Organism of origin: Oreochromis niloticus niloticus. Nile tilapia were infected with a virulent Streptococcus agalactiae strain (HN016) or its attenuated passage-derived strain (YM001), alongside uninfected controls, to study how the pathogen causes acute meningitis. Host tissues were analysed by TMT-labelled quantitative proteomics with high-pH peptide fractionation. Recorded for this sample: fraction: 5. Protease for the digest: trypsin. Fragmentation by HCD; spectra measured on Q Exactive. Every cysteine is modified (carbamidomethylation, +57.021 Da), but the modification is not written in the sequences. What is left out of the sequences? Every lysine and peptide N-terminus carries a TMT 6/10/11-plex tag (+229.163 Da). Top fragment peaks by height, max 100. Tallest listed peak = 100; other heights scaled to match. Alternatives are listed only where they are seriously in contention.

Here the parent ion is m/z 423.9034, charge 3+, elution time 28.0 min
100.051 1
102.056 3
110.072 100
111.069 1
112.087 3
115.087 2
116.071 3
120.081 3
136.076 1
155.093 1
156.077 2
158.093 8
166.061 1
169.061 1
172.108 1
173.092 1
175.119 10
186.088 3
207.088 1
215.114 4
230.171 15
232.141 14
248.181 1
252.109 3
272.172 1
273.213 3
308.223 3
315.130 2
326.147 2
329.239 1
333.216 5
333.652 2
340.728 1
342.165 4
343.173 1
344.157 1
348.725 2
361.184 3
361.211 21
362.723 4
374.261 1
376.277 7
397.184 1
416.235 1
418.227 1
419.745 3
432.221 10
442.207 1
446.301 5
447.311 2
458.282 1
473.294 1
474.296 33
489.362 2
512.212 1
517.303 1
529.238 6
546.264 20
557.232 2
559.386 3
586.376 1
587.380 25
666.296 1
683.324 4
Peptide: MLLHNAEGR (confidence 99%)
Mods: only the fixed ones
Elemental formula: C51[13C]4H93N16[15N]O15S
Theoretical neutral mass: 1268.6862 Da
Error: +1.7 ppm
Share of listed intensity explained: 85%
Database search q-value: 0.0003
Protein match: U5 small nuclear ribonucleoprotein 200 kDa helicase (SNRNP200, I3JX75)
Measured neutral mass: 1268.688 Da
Stretches of unproven order: none
Peak annotations: 110.07 = imm H; 474.30 = b2; 587.38 = b3; 361.21 = b1; 546.26 = y5; 230.17 = cleaved tag; 232.14 = y2; 175.12 = y1; 432.22 = y4; 158.09 = y1-NH3; 529.24 = y5-NH3; 446.30 = a2; 333.22 = a1; 342.17 = y6++; 215.11 = y2-NH3; 683.32 = y6; 362.72 = b4++; 361.18 = y3; 559.39 = a3; 112.09 = imm R-NH3; 419.75 = b5++; 186.09 = int. NA; 252.11 = int. HN; 102.06 = imm E; 333.65 = y6-NH3++; 315.13 = int. NAE; 418.23 = parent-NH3+++; 344.16 = y3-NH3; 666.30 = y6-NH3; 343.17 = y3-H2O